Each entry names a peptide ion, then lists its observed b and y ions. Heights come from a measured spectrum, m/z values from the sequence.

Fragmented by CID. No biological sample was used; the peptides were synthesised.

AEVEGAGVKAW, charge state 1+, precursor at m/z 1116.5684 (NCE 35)
404.229 (129) (y3)
429.198 (10) (b4)
486.219 (9) (b5)
503.298 (47) (y4)
557.257 (42) (b6)
560.319 (87) (y5)
614.278 (132) (b7)
631.356 (28) (y6)
688.378 (181) (y7)
713.346 (280) (b8)
817.420 (64) (y8)
841.441 (98) (b9)
912.479 (999) (b10)
916.489 (236) (y9)
1045.531 (10) (y10)

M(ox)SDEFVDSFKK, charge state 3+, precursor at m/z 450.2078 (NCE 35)
147.113 (42) (y1)
211.642 (11) (y3^2)
235.075 (100) (b2)
255.158 (330) (y4^2)
275.208 (29) (y2)
312.671 (598) (y5^2)
350.102 (44) (b3)
362.205 (702) (y6^2)
435.740 (999) (y7^2)
479.144 (111) (b4)
500.261 (326) (y8^2)
509.308 (271) (y4)
557.774 (784) (y9^2)
601.290 (597) (y10^2)
601.755 (543) (b10^2)
624.335 (830) (y5)
626.213 (352) (b5)
723.404 (87) (y6)
725.281 (48) (b6)
840.308 (36) (b7)
870.472 (29) (y7)
927.340 (4) (b8)
999.515 (2) (y8)
1074.408 (7) (b9)

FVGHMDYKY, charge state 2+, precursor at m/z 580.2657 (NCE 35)
182.081 (39) (y1)
247.144 (116) (b2)
294.637 (1) (y4^2)
304.166 (22) (b3)
310.176 (96) (y2)
344.150 (4) (b6^2)
360.157 (1) (y5^2)
428.687 (42) (y6^2)
441.224 (136) (b4)
457.197 (420) (y7^2)
473.239 (801) (y3)
489.729 (663) (b8^2)
506.731 (65) (y8^2)
572.265 (233) (b5)
588.266 (26) (y4)
687.292 (999) (b6)
719.307 (126) (y5)
850.355 (533) (b7)
856.366 (47) (y6)
913.387 (399) (y7)
978.450 (156) (b8)
1012.456 (11) (y8)

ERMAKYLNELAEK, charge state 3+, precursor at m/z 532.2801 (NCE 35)
147.113 (1) (y1)
174.100 (5) (y3^2)
209.099 (13) (b3^2)
276.155 (65) (y2)
286.151 (61) (b2)
295.163 (7) (y5^2)
347.193 (129) (y3)
352.185 (8) (y6^2)
390.197 (328) (b6^2)
417.191 (44) (b3)
446.739 (163) (b7^2)
460.277 (331) (y4)
488.229 (273) (b4)
503.761 (103) (b8^2)
554.306 (46) (y9^2)
568.282 (119) (b9^2)
589.319 (305) (y5)
616.324 (802) (b5)
624.824 (107) (b10^2)
655.345 (96) (y11^2)
660.342 (141) (b11^2)
703.362 (999) (y6)
724.864 (485) (b12^2)
733.395 (63) (y12^2)
779.387 (103) (b6)
816.446 (546) (y7)
892.471 (58) (b7)
979.509 (134) (y8)
1006.514 (17) (b8)
1107.604 (4) (y9)
1135.556 (16) (b9)
1178.642 (1) (y10)
1248.641 (4) (b10)
1309.682 (1) (y11)
1319.678 (3) (b11)

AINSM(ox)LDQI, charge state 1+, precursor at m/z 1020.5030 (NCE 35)
299.171 (1) (b3)
375.187 (4) (y3)
386.203 (19) (b4)
488.271 (22) (y4)
533.239 (214) (b5)
635.307 (75) (y5)
646.323 (259) (b6)
722.339 (123) (y6)
761.350 (538) (b7)
836.382 (270) (y7)
889.408 (999) (b8)
949.466 (9) (y8)

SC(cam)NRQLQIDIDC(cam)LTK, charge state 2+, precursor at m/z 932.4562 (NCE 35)
361.245 (42) (y3)
362.113 (8) (b3)
432.710 (1) (y7^2)
444.211 (10) (b7^2)
489.252 (1) (y8^2)
500.753 (12) (b8^2)
518.214 (53) (b4)
521.275 (503) (y4)
558.267 (64) (b9^2)
609.824 (1) (y10^2)
614.809 (36) (b10^2)
636.302 (181) (y5)
646.273 (63) (b5)
672.322 (28) (b11^2)
749.386 (604) (y6)
752.338 (53) (b12^2)
759.357 (164) (b6)
808.880 (107) (b13^2)
808.925 (107) (y13^2)
859.403 (85) (b14^2)
864.413 (337) (y7)
887.415 (528) (b7)
977.497 (126) (y8)
1000.499 (417) (b8)
1105.556 (71) (y9)
1115.526 (999) (b9)
1218.640 (65) (y10)
1228.610 (263) (b10)
1343.637 (788) (b11)
1346.698 (43) (y11)
1502.800 (2) (y12)
1503.668 (72) (b12)
1616.752 (162) (b13)
1616.842 (162) (y13)
1717.800 (41) (b14)

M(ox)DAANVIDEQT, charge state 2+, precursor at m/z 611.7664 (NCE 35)
248.124 (65) (y2)
263.070 (31) (b2)
334.107 (64) (b3)
377.167 (77) (y3)
405.144 (97) (b4)
492.194 (583) (y4)
519.187 (172) (b5)
605.278 (49) (y5)
618.255 (281) (b6)
704.346 (140) (y6)
731.339 (999) (b7)
818.389 (91) (y7)
846.366 (186) (b8)
889.426 (23) (y8)
960.463 (6) (y9)
975.409 (167) (b9)
1075.490 (3) (y10)
1103.467 (106) (b10)

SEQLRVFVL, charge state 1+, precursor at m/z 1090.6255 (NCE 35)
345.140 (62) (b3)
378.239 (15) (y3)
458.225 (98) (b4)
477.307 (3) (y4)
614.326 (423) (b5)
633.408 (88) (y5)
713.394 (96) (b6)
746.492 (82) (y6)
860.462 (311) (b7)
874.551 (999) (y7)
959.531 (846) (b8)
1003.594 (24) (y8)

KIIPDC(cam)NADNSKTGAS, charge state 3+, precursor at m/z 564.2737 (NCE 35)
177.087 (3) (y2)
178.139 (1) (b3^2)
232.129 (4) (y5^2)
234.108 (8) (y3)
242.186 (17) (b2)
284.179 (4) (b5^2)
332.667 (17) (y7^2)
335.156 (16) (y4)
355.270 (346) (b3)
364.194 (16) (b6^2)
390.180 (20) (y8^2)
421.215 (18) (b7^2)
425.699 (19) (y9^2)
452.323 (30) (b4)
456.734 (107) (b8^2)
463.251 (29) (y5)
482.720 (37) (y10^2)
514.247 (77) (b9^2)
550.283 (159) (y6)
567.350 (7) (b5)
571.269 (18) (b10^2)
614.785 (60) (b11^2)
620.249 (34) (y12^2)
664.326 (75) (y7)
668.775 (999) (y13^2)
678.832 (47) (b12^2)
725.317 (43) (y14^2)
727.381 (58) (b6)
729.356 (69) (b13^2)
757.867 (61) (b14^2)
779.353 (96) (y8)
781.859 (172) (y15^2)
793.386 (243) (b15^2)
841.424 (17) (b7)
850.390 (18) (y9)
912.461 (9) (b8)
964.433 (9) (y10)
1027.488 (8) (b9)
1124.464 (1) (y11)
1141.531 (1) (b10)
1228.563 (1) (b11)
1336.543 (1) (y13)

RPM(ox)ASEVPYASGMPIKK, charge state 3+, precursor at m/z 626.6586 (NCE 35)
201.102 (73) (b3^2)
243.176 (8) (y4^2)
254.161 (13) (b2)
275.208 (29) (y2)
280.136 (5) (b5^2)
337.207 (13) (y6^2)
344.658 (21) (b6^2)
380.723 (78) (y7^2)
388.292 (15) (y3)
394.192 (61) (b7^2)
401.197 (46) (b3)
416.241 (74) (y8^2)
442.718 (211) (b8^2)
472.234 (25) (b4)
485.345 (175) (y4)
497.773 (34) (y9^2)
524.250 (91) (b9^2)
546.299 (727) (y10^2)
559.769 (116) (b10^2)
595.834 (110) (y11^2)
603.285 (84) (b11^2)
616.385 (92) (y5)
631.795 (21) (b12^2)
660.355 (16) (y12^2)
673.407 (196) (y6)
688.308 (288) (b6)
697.316 (31) (b13^2)
739.390 (11) (y14^2)
745.842 (34) (b14^2)
760.439 (401) (y7)
787.377 (999) (b7)
802.384 (33) (b15^2)
831.476 (344) (y8)
861.434 (34) (y16^2)
866.431 (22) (b16^2)
884.429 (16) (b8)
994.539 (144) (y9)
1047.493 (61) (b9)
1091.592 (185) (y10)
1118.530 (22) (b10)
1190.660 (1) (y11)
1205.562 (4) (b11)
1262.583 (6) (b12)
1319.703 (1) (y12)
1393.624 (22) (b13)
1603.761 (4) (b15)

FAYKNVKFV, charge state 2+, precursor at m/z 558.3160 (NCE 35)
219.113 (92) (b2)
265.155 (261) (y2)
367.732 (19) (y6^2)
382.176 (50) (b3)
393.250 (56) (y3)
426.242 (93) (b7^2)
449.263 (219) (y7^2)
484.782 (104) (y8^2)
492.318 (45) (y4)
499.777 (999) (b8^2)
510.271 (65) (b4)
606.361 (75) (y5)
624.314 (28) (b5)
723.382 (234) (b6)
734.456 (73) (y6)
851.477 (364) (b7)
897.519 (109) (y7)
968.556 (12) (y8)
998.546 (19) (b8)

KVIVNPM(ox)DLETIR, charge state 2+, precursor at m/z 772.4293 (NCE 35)
228.171 (9) (b2)
288.203 (19) (y2)
326.213 (4) (b6^2)
341.255 (69) (b3)
389.251 (79) (y3)
440.323 (186) (b4)
447.223 (3) (y7^2)
457.244 (4) (b8^2)
495.750 (79) (y8^2)
518.293 (61) (y4)
552.771 (44) (y9^2)
554.366 (91) (b5)
602.306 (14) (y10^2)
628.831 (4) (b11^2)
631.377 (385) (y5)
651.419 (24) (b6)
658.848 (45) (y11^2)
685.373 (18) (b12^2)
708.382 (67) (y12^2)
746.404 (66) (y6)
798.454 (11) (b7)
893.440 (29) (y7)
913.481 (237) (b8)
990.492 (999) (y8)
1026.565 (20) (b9)
1104.535 (603) (y9)
1155.608 (52) (b10)
1203.604 (337) (y10)
1256.656 (9) (b11)
1316.688 (188) (y11)
1369.740 (42) (b12)
1415.756 (53) (y12)

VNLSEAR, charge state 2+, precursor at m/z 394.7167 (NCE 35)
175.119 (22) (y1)
214.119 (609) (b2)
231.619 (1) (y4^2)
246.156 (109) (y2)
288.161 (31) (y5^2)
327.203 (284) (b3)
345.182 (33) (y6^2)
375.199 (290) (y3)
414.235 (30) (b4)
462.231 (692) (y4)
543.277 (28) (b5)
575.315 (999) (y5)
614.314 (8) (b6)
689.358 (131) (y6)